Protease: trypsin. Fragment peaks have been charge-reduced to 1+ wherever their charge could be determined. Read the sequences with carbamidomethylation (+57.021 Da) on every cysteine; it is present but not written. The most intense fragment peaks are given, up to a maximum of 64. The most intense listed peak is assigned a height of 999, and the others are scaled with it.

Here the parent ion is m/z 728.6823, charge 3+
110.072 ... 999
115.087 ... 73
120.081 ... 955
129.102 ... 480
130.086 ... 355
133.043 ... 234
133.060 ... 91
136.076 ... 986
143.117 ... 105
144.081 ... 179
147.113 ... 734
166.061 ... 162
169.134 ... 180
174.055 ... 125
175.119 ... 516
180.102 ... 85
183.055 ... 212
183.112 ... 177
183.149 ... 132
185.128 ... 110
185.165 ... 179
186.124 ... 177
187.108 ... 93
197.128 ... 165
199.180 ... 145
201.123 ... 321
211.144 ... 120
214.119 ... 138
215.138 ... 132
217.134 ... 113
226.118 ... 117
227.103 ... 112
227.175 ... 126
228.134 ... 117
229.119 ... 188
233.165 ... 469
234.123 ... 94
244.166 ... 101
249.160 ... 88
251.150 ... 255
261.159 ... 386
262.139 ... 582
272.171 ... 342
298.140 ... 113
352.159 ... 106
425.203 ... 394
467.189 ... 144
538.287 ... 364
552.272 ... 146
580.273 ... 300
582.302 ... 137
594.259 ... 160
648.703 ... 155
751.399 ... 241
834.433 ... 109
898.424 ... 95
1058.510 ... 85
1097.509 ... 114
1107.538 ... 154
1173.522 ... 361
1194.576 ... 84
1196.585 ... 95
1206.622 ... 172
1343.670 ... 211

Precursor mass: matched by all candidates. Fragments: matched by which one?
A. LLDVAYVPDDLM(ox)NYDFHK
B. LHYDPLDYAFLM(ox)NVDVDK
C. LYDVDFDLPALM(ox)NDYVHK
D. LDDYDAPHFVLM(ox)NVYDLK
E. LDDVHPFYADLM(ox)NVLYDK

E = LDDVHPFYADLM(ox)NVLYDK.

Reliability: 0.99
Fragment matches:
  147.113 y1
  262.139 y2
  425.203 y3
  538.287 y4
  751.399 y6
  229.119 b2
  580.273 b5
  1173.522 b10
  129.102 y1-H2O
  130.086 y1-NH3
  834.433 y7-CH4SO
  201.123 a2
  186.124 internal-NV-CO
  214.119 internal-NV
  352.159 internal-DVH
  467.189 internal-DDVH
  594.259 internal-PFYAD
  110.072 immonium H
  120.081 immonium F
  136.076 immonium Y